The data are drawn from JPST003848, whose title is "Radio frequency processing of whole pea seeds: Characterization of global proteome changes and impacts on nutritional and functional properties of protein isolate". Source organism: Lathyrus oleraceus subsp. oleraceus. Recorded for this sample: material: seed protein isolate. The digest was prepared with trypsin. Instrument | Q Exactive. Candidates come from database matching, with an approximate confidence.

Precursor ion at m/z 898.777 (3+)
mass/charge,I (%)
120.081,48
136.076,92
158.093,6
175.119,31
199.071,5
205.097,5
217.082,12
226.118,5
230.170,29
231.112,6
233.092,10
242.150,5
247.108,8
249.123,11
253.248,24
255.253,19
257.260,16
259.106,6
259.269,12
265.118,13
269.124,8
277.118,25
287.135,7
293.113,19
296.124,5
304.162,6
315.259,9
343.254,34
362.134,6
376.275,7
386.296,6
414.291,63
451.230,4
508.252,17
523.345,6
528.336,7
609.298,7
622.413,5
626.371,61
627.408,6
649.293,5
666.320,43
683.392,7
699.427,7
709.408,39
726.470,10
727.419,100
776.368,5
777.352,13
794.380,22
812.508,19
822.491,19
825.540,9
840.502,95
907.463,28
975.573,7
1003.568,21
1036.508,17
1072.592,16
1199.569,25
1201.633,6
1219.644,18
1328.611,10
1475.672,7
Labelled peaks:
175.119 → y1 +R
304.162 → y2 +E
451.230 → y3 +F
226.118 → y3++
508.252 → y4 +G
609.298 → y5 +T
666.320 → y6 +G
794.380 → y7 +Q
907.463 → y8 +L
1036.508 → y9 +E
1199.569 → y10 +Y
1328.611 → y11 +E
1475.672 → y12 +F
343.254 → b1 +[TMT6plex]-L
414.291 → b2 +A
626.371 → b4 +PD
727.419 → b5 +T
840.502 → b6 +L
1003.568 → b7 +Y
1219.644 → b9 +SE
158.093 → y1-NH3
287.135 → y2-NH3
649.293 → y6-NH3
776.368 → y7-H2O
777.352 → y7-NH3
709.408 → b5-H2O
822.491 → b6-H2O
1072.592 → b8-H2O
1201.633 → b9-H2O
315.259 → a1
386.296 → a2
699.427 → a5
812.508 → a6
975.573 → a7
199.071 → int DT-H2O
205.097 → int GF
217.082 → int DT
242.150 → int LQ
249.123 → int EF-CO
259.106 → int EF-H2O
265.118 → int EY-CO
277.118 → int EF
293.113 → int EY
120.081 → imm F
136.076 → imm Y
230.170 → tag ion
Leading candidate: [TMT6plex]-LAPDTLYSEFEYELQGTGFER, probability 0.99
Modifications: a TMT 6/10/11-plex tag on the N-terminus; Elemental formula: C120[13C]4H181N26[15N]O40; Calculated mass: 2693.3064 Da; Share of listed intensity explained: 86%; Bond coverage: 18 of 20; Residues whose order the peaks leave open: P3-D4, S8-E9